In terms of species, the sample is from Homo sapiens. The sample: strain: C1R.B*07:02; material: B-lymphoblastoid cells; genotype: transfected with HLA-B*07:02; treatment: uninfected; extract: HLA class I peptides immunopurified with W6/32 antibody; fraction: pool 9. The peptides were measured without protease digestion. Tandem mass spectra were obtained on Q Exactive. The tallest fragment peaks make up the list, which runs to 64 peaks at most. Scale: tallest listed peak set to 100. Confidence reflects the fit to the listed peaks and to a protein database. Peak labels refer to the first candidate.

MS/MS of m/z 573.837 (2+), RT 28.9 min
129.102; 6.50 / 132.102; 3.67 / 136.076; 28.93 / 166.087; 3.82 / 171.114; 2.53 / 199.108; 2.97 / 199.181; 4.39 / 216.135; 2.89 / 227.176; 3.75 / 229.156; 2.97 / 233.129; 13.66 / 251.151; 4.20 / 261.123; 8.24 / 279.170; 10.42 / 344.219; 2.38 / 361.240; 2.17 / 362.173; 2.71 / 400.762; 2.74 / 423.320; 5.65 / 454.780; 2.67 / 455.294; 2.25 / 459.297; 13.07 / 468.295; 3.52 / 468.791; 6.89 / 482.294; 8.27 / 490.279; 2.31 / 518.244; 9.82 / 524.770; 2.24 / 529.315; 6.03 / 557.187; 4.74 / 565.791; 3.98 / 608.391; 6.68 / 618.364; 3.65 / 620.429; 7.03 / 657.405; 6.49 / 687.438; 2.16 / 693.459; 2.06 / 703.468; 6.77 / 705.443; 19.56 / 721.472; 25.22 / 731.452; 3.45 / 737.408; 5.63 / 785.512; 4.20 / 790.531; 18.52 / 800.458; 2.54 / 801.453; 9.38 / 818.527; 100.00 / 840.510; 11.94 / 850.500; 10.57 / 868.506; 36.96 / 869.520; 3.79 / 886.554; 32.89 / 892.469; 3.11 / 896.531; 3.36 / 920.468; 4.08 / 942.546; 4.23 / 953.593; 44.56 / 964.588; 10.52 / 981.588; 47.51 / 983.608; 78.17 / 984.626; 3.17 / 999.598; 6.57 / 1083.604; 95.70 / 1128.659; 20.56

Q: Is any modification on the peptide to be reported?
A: Modifications to report: none.

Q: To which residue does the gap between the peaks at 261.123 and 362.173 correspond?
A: The spacing comes out at 101.050. That corresponds to threonine (T), residue mass 101.048.

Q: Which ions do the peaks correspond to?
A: 983.61 y8, 981.59 b8, 953.59 a8, 868.51 b7, 886.55 y7, 136.08 imm Y, 705.44 int PTKKHL, 233.13 a2, 840.51 a7, 850.50 b7-H2O, 279.17 y2, 482.29 b8-H2O++, 261.12 b2, 657.41 y5, 529.32 y4, 737.41 b6-H2O, 785.51 y6, 166.09 y1, 869.52 y7-NH3, 618.36 b5, 362.17 b3

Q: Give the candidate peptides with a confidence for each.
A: YPTKKHLIF
Chance of being right: 0.99
Not ruled out: n/a

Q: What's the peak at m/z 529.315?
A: Peak at m/z 529.315, assigned y4: the last 4 residues (HLIF), charge 1+.